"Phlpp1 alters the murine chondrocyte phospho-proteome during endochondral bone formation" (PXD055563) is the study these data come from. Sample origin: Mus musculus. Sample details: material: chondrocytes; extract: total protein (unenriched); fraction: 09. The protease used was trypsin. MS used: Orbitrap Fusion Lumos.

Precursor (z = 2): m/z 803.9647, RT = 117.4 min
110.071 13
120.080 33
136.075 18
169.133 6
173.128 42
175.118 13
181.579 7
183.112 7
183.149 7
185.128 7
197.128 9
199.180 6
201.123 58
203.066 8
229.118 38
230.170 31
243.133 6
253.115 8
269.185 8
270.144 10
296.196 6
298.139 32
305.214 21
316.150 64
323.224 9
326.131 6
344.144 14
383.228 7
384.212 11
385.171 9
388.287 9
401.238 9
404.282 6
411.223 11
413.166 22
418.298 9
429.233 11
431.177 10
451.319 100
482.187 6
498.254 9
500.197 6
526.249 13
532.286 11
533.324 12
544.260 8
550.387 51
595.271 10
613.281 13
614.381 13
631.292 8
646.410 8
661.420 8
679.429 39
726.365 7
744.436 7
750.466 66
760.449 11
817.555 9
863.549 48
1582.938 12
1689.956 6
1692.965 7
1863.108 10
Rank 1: SLDLDSIIAEVK[TMTpro] (near certain)
Modifications: a TMTpro tag on K12
Chemical formula: C65[13C]7H124N14[15N]2O24
Precursor mass error: -0.1 ppm
Explained intensity: 64%
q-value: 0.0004
Precursor neutral mass: 1605.915 Da
Interpreted peaks: y1 = 451.319; y2 = 550.387; y3 = 679.429; y4 = 750.466; y5 = 863.549; y11^2+ = 760.449; b2 = 201.123; b3 = 316.150; b4 = 429.233; b5 = 544.260; b6 = 631.292; y3-H2O = 661.420; b2-H2O = 183.112; b3-H2O = 298.139; b4-H2O = 411.223; b5-H2O = 526.249; b6-H2O = 613.281; b7-H2O = 726.365; a2 = 173.128; a4 = 401.238; int IA = 185.128; int DS = 203.066; int LD = 229.118; int DLD = 344.144; int DLDS = 431.177; intact tag = 305.214